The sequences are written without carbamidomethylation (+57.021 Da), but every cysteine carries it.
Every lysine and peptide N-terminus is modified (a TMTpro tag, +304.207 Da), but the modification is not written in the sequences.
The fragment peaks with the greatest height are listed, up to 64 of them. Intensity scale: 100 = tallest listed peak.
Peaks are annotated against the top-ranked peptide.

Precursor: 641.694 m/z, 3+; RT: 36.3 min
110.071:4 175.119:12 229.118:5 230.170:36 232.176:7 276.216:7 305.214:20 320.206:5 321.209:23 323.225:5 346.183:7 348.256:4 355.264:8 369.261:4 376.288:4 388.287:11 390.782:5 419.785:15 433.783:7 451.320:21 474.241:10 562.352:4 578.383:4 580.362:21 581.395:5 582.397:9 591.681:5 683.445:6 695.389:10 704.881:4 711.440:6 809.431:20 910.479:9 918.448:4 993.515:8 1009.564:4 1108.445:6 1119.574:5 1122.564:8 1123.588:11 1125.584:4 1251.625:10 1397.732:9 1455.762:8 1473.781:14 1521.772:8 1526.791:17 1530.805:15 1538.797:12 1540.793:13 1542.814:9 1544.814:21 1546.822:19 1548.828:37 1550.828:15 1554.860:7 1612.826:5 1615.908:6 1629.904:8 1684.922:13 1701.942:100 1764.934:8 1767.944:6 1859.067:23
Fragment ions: {"451.320": "y1", "580.362": "y2", "695.389": "y3", "809.431": "y4", "910.479": "y5", "369.261": "b1^2+", "433.783": "b2^2+", "562.352": "y2-18", "993.515": "y6-64", "1122.564": "y7-64", "305.214": "whole tag"}
What it could be:
1) KEM[Oxidation]TNDEK [90%]
Mods: oxidation on M3; Calculated monoisotopic mass: 1922.0601 Da; Bond coverage: 7 of 7; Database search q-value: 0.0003; From protein: DNA topoisomerase 1 (Top1, Q04750); Protein positions: 286-293; Stretches of unproven order: none

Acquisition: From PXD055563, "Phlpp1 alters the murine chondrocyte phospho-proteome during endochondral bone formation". Sample organism: Mus musculus. Sample details: material: chondrocytes; extract: total protein (unenriched); fraction: 03. The protease used was trypsin. The mass spectrometer was Orbitrap Fusion Lumos.